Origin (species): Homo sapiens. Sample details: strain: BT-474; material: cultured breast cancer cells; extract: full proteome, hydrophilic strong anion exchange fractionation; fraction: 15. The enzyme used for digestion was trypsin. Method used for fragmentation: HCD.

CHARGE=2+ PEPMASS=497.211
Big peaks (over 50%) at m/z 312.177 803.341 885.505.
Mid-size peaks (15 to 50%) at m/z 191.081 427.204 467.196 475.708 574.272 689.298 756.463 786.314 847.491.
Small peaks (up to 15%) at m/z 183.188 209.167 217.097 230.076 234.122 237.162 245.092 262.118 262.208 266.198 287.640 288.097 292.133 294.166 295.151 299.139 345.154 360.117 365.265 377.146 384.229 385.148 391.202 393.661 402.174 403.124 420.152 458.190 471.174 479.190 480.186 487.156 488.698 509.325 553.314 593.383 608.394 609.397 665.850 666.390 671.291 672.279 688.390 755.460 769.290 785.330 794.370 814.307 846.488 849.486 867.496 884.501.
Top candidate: (+43.01)-FNDFDHR
Confidence: 99%
Calculated mass: 992.4100 Da; Intensity explained: 51%; Observed mass: 992.407 Da; Order taken from the database: H6-R7
Assignments: 312.177 is y(2), 427.204 is y(3), 574.272 is y(4), 287.640 is y(4)^2, 689.298 is y(5), 345.154 is y(5)^2, 803.341 is y(6), 402.174 is y(6)^2, 191.081 is b(1), 420.152 is b(3), 294.166 is y(2)-H2O, 295.151 is y(2)-NH3, 671.291 is y(5)-H2O, 672.279 is y(5)-NH3, 785.330 is y(6)-H2O, 786.314 is y(6)-NH3, 393.661 is y(6)-NH3^2, 288.097 is b(2)-NH3, 403.124 is b(3)-NH3, 488.698 is prec-NH3^2, 230.076 is internal ND, 377.146 is internal NDF